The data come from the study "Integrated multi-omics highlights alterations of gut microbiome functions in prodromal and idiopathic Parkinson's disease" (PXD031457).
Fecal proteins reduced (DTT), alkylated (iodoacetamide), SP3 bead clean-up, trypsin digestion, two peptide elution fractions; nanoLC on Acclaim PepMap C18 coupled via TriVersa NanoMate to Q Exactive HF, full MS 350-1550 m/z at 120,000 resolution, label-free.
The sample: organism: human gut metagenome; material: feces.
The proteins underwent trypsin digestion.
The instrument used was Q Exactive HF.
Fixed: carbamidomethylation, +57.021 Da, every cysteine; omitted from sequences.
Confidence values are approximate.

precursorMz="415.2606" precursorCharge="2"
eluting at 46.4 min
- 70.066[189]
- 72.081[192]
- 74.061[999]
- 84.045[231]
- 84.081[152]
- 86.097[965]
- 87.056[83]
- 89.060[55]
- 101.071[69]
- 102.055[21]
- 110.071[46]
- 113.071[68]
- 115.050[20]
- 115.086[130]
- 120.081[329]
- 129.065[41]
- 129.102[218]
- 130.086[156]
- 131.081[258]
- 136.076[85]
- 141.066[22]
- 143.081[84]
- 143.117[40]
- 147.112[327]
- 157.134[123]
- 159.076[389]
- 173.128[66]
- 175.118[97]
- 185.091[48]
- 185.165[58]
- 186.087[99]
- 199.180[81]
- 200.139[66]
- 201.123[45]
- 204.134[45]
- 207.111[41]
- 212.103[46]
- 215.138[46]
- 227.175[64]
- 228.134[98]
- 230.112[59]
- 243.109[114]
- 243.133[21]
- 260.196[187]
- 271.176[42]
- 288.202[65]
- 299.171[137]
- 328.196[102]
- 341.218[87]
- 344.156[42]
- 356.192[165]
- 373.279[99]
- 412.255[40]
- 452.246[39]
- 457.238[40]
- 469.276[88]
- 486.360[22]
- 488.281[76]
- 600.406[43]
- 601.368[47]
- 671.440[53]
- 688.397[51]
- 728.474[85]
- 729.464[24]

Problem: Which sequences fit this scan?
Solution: TGANIILK, 99%

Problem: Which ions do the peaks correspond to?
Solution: y(1) +K (147.112), y(2) +L (260.196), y(3) +I (373.279), y(4) +I (486.360), y(5) +N (600.406), y(6) +A (671.440), y(7) +G (728.474), b(2) +TG (159.076), b(3) +A (230.112), b(4) +N (344.156), b(5) +I (457.238), y(1)-H2O (129.102), y(1)-NH3 (130.086), b(2)-H2O (141.066), b(3)-H2O (212.103), a(1) (74.061), a(2) (131.081), int GA-CO (101.071), int GA (129.065), int AN (186.087), int II-CO (199.180), int NI-CO (200.139), int II (227.175), int NI (228.134), int GAN (243.109), int ANI (299.171), int NII (341.218), int GANI (356.192), int ANII (412.255), imm(K-NH3) (84.081), imm(L/I) (86.097), imm(N) (87.056)